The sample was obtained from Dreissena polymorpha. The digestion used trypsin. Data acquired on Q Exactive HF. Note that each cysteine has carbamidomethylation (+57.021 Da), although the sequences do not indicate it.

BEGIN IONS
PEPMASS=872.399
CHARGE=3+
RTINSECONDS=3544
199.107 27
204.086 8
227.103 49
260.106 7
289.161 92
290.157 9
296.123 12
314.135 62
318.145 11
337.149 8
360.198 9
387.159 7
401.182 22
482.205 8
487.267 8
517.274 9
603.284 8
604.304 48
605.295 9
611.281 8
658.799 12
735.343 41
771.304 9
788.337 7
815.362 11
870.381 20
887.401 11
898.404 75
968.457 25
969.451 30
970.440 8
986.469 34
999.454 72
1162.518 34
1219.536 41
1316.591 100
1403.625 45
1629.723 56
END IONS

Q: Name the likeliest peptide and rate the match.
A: QEQNKCVVPESPGYTYMSLDGGR
Est. probability: 0.99

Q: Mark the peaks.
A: int(PE-CO) 199.11, int(PE) 227.10, int(CV) 260.11, y3 289.16, int(PES-H2O) 296.12, int(PES) 314.14, int(PGY) 318.15, y4-NH3 387.16, int(KCVV) 487.27, y5 517.27, y6 604.30, b5-NH3 611.28, y12++ 658.80, y7 735.34, b6-NH3 771.30, b6 788.34, y15++ 815.36, b7-NH3 870.38, b7 887.40, y8 898.40, b8-H2O 968.46, b8-NH3 969.45, b8 986.47, y9 999.45, y10 1162.52, y11 1219.54, y12 1316.59, y13 1403.63, y15 1629.72

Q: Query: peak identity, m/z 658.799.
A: The ion y12++ accounts for m/z 658.799: the last 12 residues (PGYTYMSLDGGR), charge 2+.

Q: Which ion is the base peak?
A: Identity of m/z 1316.591: y12 - the last 12 residues (PGYTYMSLDGGR), charge 1+.